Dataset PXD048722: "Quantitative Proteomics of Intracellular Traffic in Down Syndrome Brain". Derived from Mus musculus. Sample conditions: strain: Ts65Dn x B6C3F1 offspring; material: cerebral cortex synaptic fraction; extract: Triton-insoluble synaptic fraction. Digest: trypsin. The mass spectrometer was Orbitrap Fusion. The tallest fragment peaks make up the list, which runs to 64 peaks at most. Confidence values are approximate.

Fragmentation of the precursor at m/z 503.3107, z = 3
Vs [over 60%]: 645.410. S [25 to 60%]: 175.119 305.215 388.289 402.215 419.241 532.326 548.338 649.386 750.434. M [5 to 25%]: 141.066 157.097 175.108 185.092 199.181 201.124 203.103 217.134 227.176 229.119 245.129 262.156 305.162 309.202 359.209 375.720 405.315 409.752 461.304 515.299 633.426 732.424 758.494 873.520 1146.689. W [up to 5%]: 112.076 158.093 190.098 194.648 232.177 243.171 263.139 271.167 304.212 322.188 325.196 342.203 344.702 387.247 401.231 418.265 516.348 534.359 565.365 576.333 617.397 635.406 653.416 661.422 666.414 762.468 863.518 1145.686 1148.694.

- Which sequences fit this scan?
  TTK[+304.2071]DIILPFR
Assignment confidence: 99%
Lower-ranked matches: none

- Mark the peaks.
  {"y1-NH3": 158.093, "a2": 175.108, "y1": 175.119, "b2-H2O": 185.092, "int II-CO": 199.181, "int DI-CO": 201.124, "b2": 203.103, "int PF-CO": 217.134, "int II": 227.176, "int DI": 229.119, "int PF": 245.129, "y2-NH3": 305.162, "whole tag": 305.215, "b3-H2O++": 309.202, "y2": 322.188, "int DII": 342.203, "b4++": 375.720, "y3-H2O": 401.231, "y3-NH3": 402.215, "y3": 419.241, "y4-NH3": 515.299, "int TK[+304.2071]-H2O": 516.348, "y4": 532.326, "int TK[+304.2071]": 534.359, "int K[+304.2071]D": 548.338, "b3-H2O": 617.397, "b3": 635.406, "y5": 645.410, "int TK[+304.2071]D": 649.386, "y8++": 653.416, "int K[+304.2071]DI": 661.422, "b4-H2O": 732.424, "b4": 750.434, "y6": 758.494, "int TK[+304.2071]DI": 762.468, "b5": 863.518, "y7": 873.520}

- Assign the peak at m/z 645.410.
  The ion observed at m/z 645.410 is y5. It represents the last 5 residues (ILPFR), charge 1+.

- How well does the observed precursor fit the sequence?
  Calc. m/z 503.3104, error +0.5 ppm.

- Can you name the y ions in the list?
  y1, y2, y3, y4, y5, y6, y7 and y8.

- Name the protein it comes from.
  AP-2 complex subunit mu (Ap2m1, P84091), residues 279 to 288.